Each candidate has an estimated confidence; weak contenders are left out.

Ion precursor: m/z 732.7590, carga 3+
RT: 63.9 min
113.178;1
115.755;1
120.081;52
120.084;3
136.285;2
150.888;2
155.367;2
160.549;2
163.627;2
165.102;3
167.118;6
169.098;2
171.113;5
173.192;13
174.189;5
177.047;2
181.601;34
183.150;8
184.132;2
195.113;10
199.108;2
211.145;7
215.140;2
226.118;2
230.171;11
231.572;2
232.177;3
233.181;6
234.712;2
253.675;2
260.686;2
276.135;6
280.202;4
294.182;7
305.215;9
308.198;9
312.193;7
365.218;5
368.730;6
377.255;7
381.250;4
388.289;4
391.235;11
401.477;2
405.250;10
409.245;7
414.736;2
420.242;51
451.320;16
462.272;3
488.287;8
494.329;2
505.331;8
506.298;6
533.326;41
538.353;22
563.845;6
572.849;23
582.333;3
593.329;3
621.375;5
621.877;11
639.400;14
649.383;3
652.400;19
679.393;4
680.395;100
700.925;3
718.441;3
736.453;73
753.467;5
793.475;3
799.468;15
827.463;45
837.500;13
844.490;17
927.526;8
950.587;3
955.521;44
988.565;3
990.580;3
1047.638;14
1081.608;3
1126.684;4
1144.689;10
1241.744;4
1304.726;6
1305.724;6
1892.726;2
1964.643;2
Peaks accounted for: 451.32 is y1, 538.35 is y2, 639.40 is y3, 736.45 is y4, 368.73 is y4^2, 837.50 is y5, 950.59 is y6, 1047.64 is y7, 1144.69 is y8, 572.85 is y8^2, 1241.74 is y9, 621.38 is y9^2, 506.30 is y11^3, 420.24 is b1, 533.33 is b2, 680.40 is b3, 827.46 is b4, 955.52 is b5, 718.44 is y4-H2O, 1126.68 is y8-H2O, 563.85 is y8-H2O^2, 505.33 is a2, 652.40 is a3, 799.47 is a4, 927.53 is a5, 167.12 is PP-CO internal, 171.11 is TP-CO internal, 183.15 is PL-CO internal, 195.11 is PP internal, 199.11 is TP internal, 211.15 is PL internal, 215.14 is LT internal, 226.12 is QP internal, 276.14 is FQ internal, 294.18 is PLT-H2O internal, 308.20 is PPL internal, 312.19 is PLT internal, 405.25 is PPPL internal, 409.25 is PPLT internal, 120.08 is imm. F, 305.22 is intact tag
Candidates:
- [TMTpro]-DLFFQPPPLTPTSK[TMTpro]	high, 99%
Error: +2.9 ppm; Intensity explained: 75%; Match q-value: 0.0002; Taxon: Mus musculus; Measured neutral mass: 2195.255 Da; Residues whose order the peaks leave open: none

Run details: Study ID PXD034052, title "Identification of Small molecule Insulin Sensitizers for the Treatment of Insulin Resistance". The sample analysed here came from Mus musculus. The study develops a luminescence-based high-throughput assay for GLUT4 translocation and identifies a small-molecule insulin sensitizer that acts through Unc119 proteins, independently of PPAR. Proteomics samples were TMTpro 16-plex labelled, pooled and fractionated, so each run holds a mix of conditions. Recorded for this sample: multiplex: pooled TMTpro-16plex channels of mixed experimental conditions. Proteolysis was carried out with trypsin. The instrument was Orbitrap Eclipse, and the fragmentation method was HCD.